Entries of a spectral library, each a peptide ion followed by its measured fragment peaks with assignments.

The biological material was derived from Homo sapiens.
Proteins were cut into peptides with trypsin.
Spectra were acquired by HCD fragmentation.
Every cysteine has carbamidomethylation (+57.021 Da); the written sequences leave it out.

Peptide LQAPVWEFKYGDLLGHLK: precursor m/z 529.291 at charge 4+
147.113/0.148 "y1"
159.091/0.791 "Imm-W"
169.097/0.187 "internal AP"
169.133/0.546 "internal PV-CO"
172.108/0.099
175.808/0.090
182.091/0.105
195.088/0.172 "internal GH"
197.128/0.238 "internal PV"
201.124/0.092
208.919/0.113
221.140/0.098
225.123/0.152 "b2-NH3"
235.777/0.101
242.149/1.000 "b2"
260.196/0.260 "y2"
270.167/0.138
308.171/0.218 "internal LGH"
313.184/0.192 "b3"
316.128/0.239 "internal WE"
412.369/0.163
454.277/0.681 "y4"
508.283/0.140 "y9^2"
512.248/0.255 "internal PVWE"
567.361/0.235 "y5"
680.442/0.258 "y6"
710.382/0.209 "y12^2"
738.916/0.182
803.419/0.497 "y13^2"
852.489/0.723 "y8"
853.469/0.176
1015.556/0.828 "y9"
1420.799/0.176
1521.451/0.217
1672.279/0.191
Posterior probability: 99%

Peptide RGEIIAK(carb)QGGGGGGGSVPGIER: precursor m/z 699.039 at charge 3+
147.112/0.088
175.119/0.154 "y1"
199.180/0.135 "internal II-CO"
227.175/0.325 "internal II"
246.180/0.118
286.162/0.139 "y5^2"
340.259/0.542
341.217/0.236
359.265/0.139
425.346/0.098
439.327/0.216
453.343/0.286
456.255/0.120 "b4"
472.349/0.195
474.270/0.091 "y4"
541.345/0.096 "a5"
552.411/0.115
569.341/0.326 "b5"
571.319/1.000 "y5"
639.387/0.124
640.377/0.392 "b6"
657.404/0.308
670.390/0.110 "y6"
679.027/0.093
684.700/0.132
691.373/0.092
697.380/0.140
757.422/0.094 "y7"
794.453/0.135 "b7-NH3"
811.479/0.190 "b7"
814.439/0.159 "y8"
871.463/0.230 "y9"
928.479/0.200 "y10"
939.545/0.107 "b8"
981.487/0.086
985.502/0.164 "y11"
1042.525/0.141 "y12"
1099.546/0.125 "y13"
1142.621/0.112
1156.568/0.304 "y14"
Posterior probability: 95%